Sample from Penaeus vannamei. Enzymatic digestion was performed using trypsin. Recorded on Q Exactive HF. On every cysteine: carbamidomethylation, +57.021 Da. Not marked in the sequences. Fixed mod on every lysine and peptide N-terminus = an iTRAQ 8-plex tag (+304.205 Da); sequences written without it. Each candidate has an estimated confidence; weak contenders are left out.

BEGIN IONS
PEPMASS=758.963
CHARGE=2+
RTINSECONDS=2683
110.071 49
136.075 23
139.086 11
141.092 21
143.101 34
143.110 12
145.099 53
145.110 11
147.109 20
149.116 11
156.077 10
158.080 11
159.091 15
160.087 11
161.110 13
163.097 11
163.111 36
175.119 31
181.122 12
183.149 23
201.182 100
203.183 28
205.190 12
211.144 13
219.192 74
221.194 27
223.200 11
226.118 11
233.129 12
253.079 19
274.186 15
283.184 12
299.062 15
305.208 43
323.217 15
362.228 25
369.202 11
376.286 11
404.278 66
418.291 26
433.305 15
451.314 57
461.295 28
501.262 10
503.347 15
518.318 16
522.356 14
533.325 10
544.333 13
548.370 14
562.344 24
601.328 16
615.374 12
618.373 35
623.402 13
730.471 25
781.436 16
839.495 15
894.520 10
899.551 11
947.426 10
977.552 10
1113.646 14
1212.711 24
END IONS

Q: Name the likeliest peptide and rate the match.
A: VVDYLTAK
ID confidence: secure
Could also be: n/a

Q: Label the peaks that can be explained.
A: 136.075 = imm. Y | 376.286 = a1 | 404.278 = b1 | 433.305 = y1-H2O | 451.314 = y1 | 503.347 = b2 | 522.356 = y2 | 618.373 = b3 | 623.402 = y3 | 781.436 = b4 | 894.520 = b5 | 899.551 = y5 | 977.552 = b6-H2O | 1113.646 = y7

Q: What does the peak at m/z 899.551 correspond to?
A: m/z 899.551: y5, the last 5 residues (YLTAK), charge 1+.

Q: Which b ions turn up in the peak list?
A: b1, b2, b3, b4 and b5.

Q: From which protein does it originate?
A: Organellar Rab protein (Rab, A0A185KJ11), residues 133 to 140 (other genes whose proteins hold it: 1).

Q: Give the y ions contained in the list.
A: y1, y2, y3, y5 and y7.